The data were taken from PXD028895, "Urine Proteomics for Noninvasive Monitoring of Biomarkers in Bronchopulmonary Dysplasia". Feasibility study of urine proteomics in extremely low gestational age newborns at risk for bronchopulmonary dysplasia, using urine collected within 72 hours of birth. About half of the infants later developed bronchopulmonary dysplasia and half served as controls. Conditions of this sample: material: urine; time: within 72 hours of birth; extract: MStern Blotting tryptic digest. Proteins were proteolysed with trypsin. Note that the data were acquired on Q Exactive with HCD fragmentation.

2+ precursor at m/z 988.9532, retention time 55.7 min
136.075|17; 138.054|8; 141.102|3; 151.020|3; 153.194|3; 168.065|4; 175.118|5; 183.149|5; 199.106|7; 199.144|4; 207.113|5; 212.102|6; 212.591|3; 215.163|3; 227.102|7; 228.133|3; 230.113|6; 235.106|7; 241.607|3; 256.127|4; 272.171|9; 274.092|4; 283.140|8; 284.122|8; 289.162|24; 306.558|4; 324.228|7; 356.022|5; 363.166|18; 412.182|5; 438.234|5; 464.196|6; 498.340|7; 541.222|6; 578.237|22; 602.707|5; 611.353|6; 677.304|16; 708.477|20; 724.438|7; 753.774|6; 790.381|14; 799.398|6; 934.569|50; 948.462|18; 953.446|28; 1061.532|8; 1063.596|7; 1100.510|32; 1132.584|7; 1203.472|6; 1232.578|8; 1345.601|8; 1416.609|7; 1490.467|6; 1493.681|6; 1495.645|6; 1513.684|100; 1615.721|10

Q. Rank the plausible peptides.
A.
1. YAQTPANMFYIVACDNR [99%]

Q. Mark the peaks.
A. [(175.118, "y1 +R"), (289.162, "y2 +N"), (578.237, "y5 +ACD"), (677.304, "y6 +V"), (790.381, "y7 +I"), (953.446, "y8 +Y"), (1100.510, "y9 +F"), (1345.601, "y11 +NM"), (1513.684, "y13 +PA"), (235.106, "b2 +YA"), (363.166, "b3 +Q"), (207.113, "a2"), (199.106, "internal TP"), (212.102, "internal QT-H2O"), (230.113, "internal QT"), (283.140, "internal PAN"), (464.196, "internal ANMF"), (136.075, "Y immonium")]

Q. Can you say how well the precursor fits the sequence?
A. That is an error of -0.1 ppm, since the calculated m/z is 988.9533.

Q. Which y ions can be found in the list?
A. y1, y2, y5, y6, y7, y8, y9, y11 and y13.